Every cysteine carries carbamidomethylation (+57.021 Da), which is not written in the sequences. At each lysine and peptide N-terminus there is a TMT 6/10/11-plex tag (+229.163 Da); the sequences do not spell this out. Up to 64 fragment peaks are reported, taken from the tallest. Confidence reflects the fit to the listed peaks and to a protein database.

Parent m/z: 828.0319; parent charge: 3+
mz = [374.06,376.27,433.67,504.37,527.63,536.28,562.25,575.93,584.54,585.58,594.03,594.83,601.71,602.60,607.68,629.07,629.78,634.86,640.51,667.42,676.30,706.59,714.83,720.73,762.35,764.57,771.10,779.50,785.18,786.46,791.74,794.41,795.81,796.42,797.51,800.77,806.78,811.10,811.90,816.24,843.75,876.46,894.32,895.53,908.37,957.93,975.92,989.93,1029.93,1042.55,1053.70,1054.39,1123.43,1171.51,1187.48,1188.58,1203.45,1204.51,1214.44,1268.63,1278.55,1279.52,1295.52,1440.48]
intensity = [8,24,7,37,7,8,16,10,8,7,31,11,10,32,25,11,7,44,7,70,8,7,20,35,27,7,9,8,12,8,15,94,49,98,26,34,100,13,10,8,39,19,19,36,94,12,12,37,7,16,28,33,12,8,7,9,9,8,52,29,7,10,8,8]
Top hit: GHM[Oxidation]CYCCPEM[Oxidation]VEYQK
Probability correct: 0.99
Alternative assignments: -
Mods: oxidation on M3 and oxidation on M10
Cleavages seen: 11 of 14
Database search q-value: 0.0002
Organism: Homo sapiens
Measured neutral mass: 2481.074 Da
Ions assigned:
ion	m/z
y1	376.27
y2	504.37
b6++	527.63
b7++	607.68
y8++	634.86
y3	667.42
y9++	714.83
b9++	720.73
y4-NH3	779.50
b10++	794.41
y4	796.42
y4 iso1	797.51
b11++	843.75
y11++ or b5-H2O	876.46
b5	894.32
y5	895.53
b12++	908.37
b13++	989.93
y13++	1029.93
y6	1042.55
b6	1054.39
y7	1171.51
b7	1214.44
y8	1268.63
b9	1440.48

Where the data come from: Source species: Homo sapiens. Sample details: run type: fraction series; strain: Jurkat; material: cells; health: T-cell acute lymphoblastic leukemia cell line; time: 4 hours; tmt channels: vehicle (DMSO) x3, ALV1 1 µM, ALV2 1 µM; fraction: 4. Proteins were subjected to digestion with trypsin. Run on Orbitrap Fusion Lumos, fragmented with CID. Fragment tolerance: 0.5 m/z.